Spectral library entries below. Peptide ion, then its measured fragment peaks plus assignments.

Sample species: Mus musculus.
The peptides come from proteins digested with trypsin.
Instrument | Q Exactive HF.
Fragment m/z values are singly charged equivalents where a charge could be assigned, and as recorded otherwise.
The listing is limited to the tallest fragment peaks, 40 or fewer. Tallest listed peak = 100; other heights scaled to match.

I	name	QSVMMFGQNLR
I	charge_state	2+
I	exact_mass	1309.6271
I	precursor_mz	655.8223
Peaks
- 143.118 (7),
- 170.093 (7),
- 171.113 (9),
- 175.119 (15) (y1),
- 180.077 (8),
- 187.090 (9),
- 188.103 (7) (a2),
- 198.087 (21) (b2-18),
- 201.123 (10),
- 216.098 (18) (b2),
- 235.093 (10) (int MM-28),
- 244.165 (12),
- 254.149 (10),
- 263.088 (6) (int MM),
- 279.145 (8),
- 280.129 (8),
- 297.155 (27) (b3-18),
- 298.140 (19) (b3-17),
- 315.167 (22) (b3),
- 353.182 (22),
- 353.219 (7),
- 429.180 (25) (b4-17),
- 530.305 (12) (y4),
- 587.326 (53) (y5),
- 653.340 (8),
- 704.359 (7),
- 705.353 (8),
- 734.395 (100) (y6),
- 817.440 (14),
- 865.436 (90) (y7),
- 996.476 (93) (y8),
- 1018.501 (22),
- 1025.534 (16),
- 1069.526 (13),
- 1095.545 (46) (y9),
- 1111.558 (12),
- 1139.625 (7),
- 1182.588 (25) (y10),
- 1292.623 (79),
- 1310.700 (22)
END
Assignment confidence: almost certain

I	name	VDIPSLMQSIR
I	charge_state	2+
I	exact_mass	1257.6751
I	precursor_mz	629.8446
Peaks
- 141.102 (1),
- 149.024 (11),
- 166.086 (1),
- 169.097 (3),
- 175.119 (2) (y1),
- 185.093 (3) (int PS),
- 186.124 (11),
- 187.108 (1) (a2),
- 197.129 (1),
- 201.124 (1) (int SL),
- 214.119 (3),
- 215.103 (7) (b2),
- 228.135 (1),
- 229.119 (1) (int DI),
- 239.089 (7),
- 240.158 (1),
- 240.171 (3),
- 294.802 (1),
- 298.176 (1) (int IPS),
- 375.235 (1) (y3),
- 413.267 (5),
- 483.297 (6),
- 503.296 (2) (y4),
- 634.335 (6) (y5),
- 652.552 (1),
- 747.420 (7) (y6),
- 834.450 (12) (y7),
- 931.503 (100) (y8),
- 979.244 (1),
- 987.434 (1),
- 1240.746 (1)
END
Assignment confidence: almost certain